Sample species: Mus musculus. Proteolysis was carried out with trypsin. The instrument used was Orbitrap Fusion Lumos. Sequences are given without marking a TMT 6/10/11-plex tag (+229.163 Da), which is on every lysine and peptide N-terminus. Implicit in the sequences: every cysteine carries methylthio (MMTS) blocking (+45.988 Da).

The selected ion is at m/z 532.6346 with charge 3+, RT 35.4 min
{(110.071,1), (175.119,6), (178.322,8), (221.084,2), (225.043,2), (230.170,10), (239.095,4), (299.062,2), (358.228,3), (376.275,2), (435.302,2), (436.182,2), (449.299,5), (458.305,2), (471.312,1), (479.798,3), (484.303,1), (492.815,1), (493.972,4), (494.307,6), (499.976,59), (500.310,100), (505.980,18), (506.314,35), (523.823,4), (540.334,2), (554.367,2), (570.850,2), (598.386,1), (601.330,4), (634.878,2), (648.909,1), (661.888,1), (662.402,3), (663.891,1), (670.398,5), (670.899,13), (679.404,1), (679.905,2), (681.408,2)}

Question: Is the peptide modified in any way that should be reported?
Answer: Yes, the peptide is modified: phosphorylation on S3.

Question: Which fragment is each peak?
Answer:
  175.12 y1
  601.33 y5
  479.80 y6²⁺
  358.23 b1
  471.31 b2
  570.85 y8-H3PO4²⁺
  540.33 b3-H3PO4
  449.30 b4-H3PO4²⁺
  554.37 b6-H3PO4²⁺
  662.40 b8-H3PO4²⁺
  499.98 precursor-H3PO4³⁺
  230.17 cleaved tag
  500.31 precursor-H3PO4³⁺ isotope

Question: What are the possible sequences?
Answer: {"QLS[Phospho]KPLSER": "confident"}

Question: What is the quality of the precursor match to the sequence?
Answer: A theoretical m/z of 532.6356 puts the error at -1.9 ppm.

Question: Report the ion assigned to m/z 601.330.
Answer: Ion: y5. m/z: 601.330. Corresponds to the last 5 residues (PLSER), charge 1+.

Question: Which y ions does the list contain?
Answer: y1, y5 and y6.